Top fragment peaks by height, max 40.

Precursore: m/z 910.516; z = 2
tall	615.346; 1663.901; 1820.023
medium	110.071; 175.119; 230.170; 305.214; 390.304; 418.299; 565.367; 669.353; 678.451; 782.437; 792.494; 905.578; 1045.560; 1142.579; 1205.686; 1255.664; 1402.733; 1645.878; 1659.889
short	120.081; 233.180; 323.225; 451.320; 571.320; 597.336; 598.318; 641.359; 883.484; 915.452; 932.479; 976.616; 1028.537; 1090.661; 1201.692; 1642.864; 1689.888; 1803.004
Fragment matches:
m/z 175.119: y1 +R
m/z 615.346: y5
m/z 915.452: y8 +AND
m/z 1028.537: y9 +L
m/z 1142.579: y10 +N
m/z 1255.664: y11 +L
m/z 1402.733: y12 +F
m/z 418.299: b1 +(tmtpro)-L
m/z 565.367: b2 +F
m/z 678.451: b3 +L
m/z 792.494: b4 +N
m/z 905.578: b5 +L
m/z 976.616: b6 +A
m/z 1090.661: b7 +N
m/z 1205.686: b8 +D
m/z 597.336: y5-18
m/z 598.318: y5-17
m/z 390.304: a1
m/z 1820.023: precursor
m/z 120.081: imm. F
m/z 305.214: cleaved tag
Candidate: (tmtpro)-LFLNLANDPTIER
ID confidence: 0.99
Formula: C76[13C]7H135N19[15N]2O24 | Calculated monoisotopic mass: 1819.0164 Da | Neutral mass: 1819.017 Da | Peptide ends: one end was not made by the enzyme | Order not fixed by the main ion series: P9-E12

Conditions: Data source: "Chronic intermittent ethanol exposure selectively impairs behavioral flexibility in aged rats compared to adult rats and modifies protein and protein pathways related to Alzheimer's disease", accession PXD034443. The biological material was derived from Rattus norvegicus. Sample details: material: hippocampus; time: aged (70 weeks old at start); tmt mix: ethanol gavage and water gavage rats; fraction: 14. Proteins were cut into peptides with trypsin. The peptides were measured on Q Exactive HF.